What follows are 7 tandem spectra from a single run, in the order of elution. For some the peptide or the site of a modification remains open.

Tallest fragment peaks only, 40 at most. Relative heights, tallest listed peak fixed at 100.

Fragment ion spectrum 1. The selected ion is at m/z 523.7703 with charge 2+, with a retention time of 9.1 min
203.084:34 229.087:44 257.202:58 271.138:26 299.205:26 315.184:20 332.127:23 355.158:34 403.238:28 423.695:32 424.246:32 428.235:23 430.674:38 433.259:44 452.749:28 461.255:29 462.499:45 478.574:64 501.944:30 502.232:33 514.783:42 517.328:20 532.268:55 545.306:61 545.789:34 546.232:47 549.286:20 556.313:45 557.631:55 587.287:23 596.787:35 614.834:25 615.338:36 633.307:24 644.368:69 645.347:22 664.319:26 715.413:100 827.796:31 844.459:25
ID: MAEAALDAVR (prob. 90%)
Mods: none
Molecular formula: C43H75N13O15S
Calculated monoisotopic mass: 1045.5226 Da
Bond coverage: 4 of 9
Ion assignments: 203.084 [b2]; 332.127 [b3]; 556.313 [y5-NH3]; 587.287 [b6]; 644.368 [y6]; 715.413 [y7]; 844.459 [y8]

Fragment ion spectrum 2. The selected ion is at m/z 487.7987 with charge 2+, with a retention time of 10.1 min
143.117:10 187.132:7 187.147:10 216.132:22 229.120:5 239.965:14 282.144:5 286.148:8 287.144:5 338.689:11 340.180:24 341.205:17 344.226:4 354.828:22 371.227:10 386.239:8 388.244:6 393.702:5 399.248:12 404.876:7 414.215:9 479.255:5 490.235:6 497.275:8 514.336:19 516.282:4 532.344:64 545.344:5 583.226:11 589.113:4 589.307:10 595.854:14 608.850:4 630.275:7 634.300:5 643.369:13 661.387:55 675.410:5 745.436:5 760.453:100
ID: TLVEGLKSK (prob. 98%)
Mods: none
Molecular formula: C43H79N11O14
Calculated monoisotopic mass: 973.5808 Da
Bond coverage: 4 of 8
Ion assignments: 187.147 [a2]; 216.132 [y2-H2O]; 229.120 [VE internal]; 344.226 [y3-H2O]; 371.227 [b7^2]; 386.239 [GLKS internal]; 514.336 [y5-H2O]; 532.344 [y5]; 643.369 [y6-H2O]; 661.387 [y6]; 760.453 [y7]

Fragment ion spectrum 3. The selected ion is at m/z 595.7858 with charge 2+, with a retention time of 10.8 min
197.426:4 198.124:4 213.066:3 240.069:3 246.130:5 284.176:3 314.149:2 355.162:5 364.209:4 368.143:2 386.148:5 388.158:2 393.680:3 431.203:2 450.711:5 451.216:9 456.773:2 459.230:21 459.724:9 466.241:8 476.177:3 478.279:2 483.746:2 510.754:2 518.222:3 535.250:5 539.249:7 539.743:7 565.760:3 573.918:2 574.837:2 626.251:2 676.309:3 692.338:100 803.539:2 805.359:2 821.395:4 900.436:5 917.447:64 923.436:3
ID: IC[+57.0215]PQPEQYR (prob. 98%)
Mods: carbamidomethylation on C2
Molecular formula: C51H79N15O16S
Calculated monoisotopic mass: 1189.5550 Da
Bond coverage: 4 of 8
Ion assignments: 246.130 [a2]; 355.162 [QPE internal]; 386.148 [C[+57.0215]PQ internal]; 450.711 [y7-NH3^2]; 459.230 [y7^2]; 466.241 [y3]; 539.249 [y8^2]; 692.338 [y5]; 900.436 [y7-NH3]; 917.447 [y7]

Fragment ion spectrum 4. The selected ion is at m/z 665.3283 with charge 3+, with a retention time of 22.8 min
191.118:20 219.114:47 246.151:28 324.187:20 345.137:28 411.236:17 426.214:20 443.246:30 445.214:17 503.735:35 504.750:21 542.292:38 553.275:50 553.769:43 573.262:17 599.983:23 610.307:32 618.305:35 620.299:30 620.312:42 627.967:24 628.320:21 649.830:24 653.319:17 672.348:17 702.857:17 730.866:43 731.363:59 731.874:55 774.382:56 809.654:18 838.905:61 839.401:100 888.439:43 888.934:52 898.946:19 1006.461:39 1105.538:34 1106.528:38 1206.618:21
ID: AFVESGAQVVIC[+57.0215]DKDEAR (prob. 90%)
Mods: carbamidomethylation on C12
Molecular formula: C84H136N24O30S
Calculated monoisotopic mass: 1992.9575 Da
Bond coverage: 6 of 17
Ion assignments: 191.118 [a2]; 219.114 [b2]; 503.735 [y8^2]; 553.275 [y9^2]; 730.866 [y13^2]; 731.363 [y13^2+i]; 774.382 [y14^2]; 838.905 [y15^2]; 839.401 [y15^2+i]; 888.439 [y16^2]; 888.934 [y16^2+i]; 1006.461 [y8]; 1105.538 [y9]

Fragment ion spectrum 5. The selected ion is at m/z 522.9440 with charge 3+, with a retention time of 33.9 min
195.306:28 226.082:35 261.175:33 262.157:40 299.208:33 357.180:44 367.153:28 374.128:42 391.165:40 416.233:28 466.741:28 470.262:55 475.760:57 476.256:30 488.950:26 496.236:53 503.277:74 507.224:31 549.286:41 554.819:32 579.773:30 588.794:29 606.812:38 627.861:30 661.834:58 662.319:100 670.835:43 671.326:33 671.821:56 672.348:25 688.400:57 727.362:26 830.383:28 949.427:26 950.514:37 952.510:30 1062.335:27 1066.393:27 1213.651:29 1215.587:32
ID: LLQDFFSGKELNR (prob. 90%)
Mods: none
Molecular formula: C71H111N19O21
Calculated monoisotopic mass: 1565.8202 Da
Bond coverage: 5 of 12
Ion assignments: 357.180 [LQD internal]; 391.165 [QDF internal]; 470.262 [b4]; 475.760 [y8^2]; 549.286 [y9^2]; 606.812 [y10^2]; 661.834 [y11-H2O^2]; 662.319 [y11-NH3^2]; 670.835 [y11^2]; 727.362 [y12^2]; 950.514 [y8]

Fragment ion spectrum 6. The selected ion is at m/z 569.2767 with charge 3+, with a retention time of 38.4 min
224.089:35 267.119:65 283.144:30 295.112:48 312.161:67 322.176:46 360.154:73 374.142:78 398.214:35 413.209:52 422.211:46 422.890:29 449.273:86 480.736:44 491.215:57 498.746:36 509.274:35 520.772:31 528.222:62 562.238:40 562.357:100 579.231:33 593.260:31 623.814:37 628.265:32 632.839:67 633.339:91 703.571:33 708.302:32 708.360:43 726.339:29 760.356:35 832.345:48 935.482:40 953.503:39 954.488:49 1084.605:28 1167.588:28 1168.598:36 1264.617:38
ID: MYFPDVEFDIKSSK (prob. 90%)
Mods: none
Molecular formula: C79H116N16O24S
Calculated monoisotopic mass: 1704.8069 Da
Bond coverage: 5 of 13
Ion assignments: 267.119 [a2]; 295.112 [b2]; 360.154 [FPD internal]; 449.273 [y4]; 491.215 [DVEF internal]; 562.357 [y5]; 623.814 [y11-H2O^2]; 935.482 [y8-H2O]; 953.503 [y8]; 1167.588 [y10]; 1168.598 [y10+i]

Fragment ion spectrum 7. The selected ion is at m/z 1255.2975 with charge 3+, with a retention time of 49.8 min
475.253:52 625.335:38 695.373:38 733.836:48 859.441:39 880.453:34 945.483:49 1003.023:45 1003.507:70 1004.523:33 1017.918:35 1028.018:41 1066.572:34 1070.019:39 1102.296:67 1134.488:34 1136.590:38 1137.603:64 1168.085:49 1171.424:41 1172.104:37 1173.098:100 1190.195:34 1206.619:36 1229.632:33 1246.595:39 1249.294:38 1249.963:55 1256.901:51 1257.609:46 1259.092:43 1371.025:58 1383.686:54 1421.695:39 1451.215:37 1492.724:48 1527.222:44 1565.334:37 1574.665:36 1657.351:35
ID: ILVC[+57.0215]LLQGSRDDLSGYVDPGLALQDAQDLYAAGEK (prob. 60%)
Ion assignments: 475.253 [y5]; 880.453 [y17^2]; 945.483 [b17^2]; 1003.023 [b18^2]; 1136.590 [b21^2]; 1172.104 [b22^2]; 1246.595 [y24-NH3^2]; 1249.294 [precursor-H2O^3]; 1421.695 [y13]; 1492.724 [y14]

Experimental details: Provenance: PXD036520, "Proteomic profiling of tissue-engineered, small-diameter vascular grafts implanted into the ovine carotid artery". Sampled organism(s): Ovis aries. Proteolysis was carried out with trypsin. Data acquired on timsTOF Pro.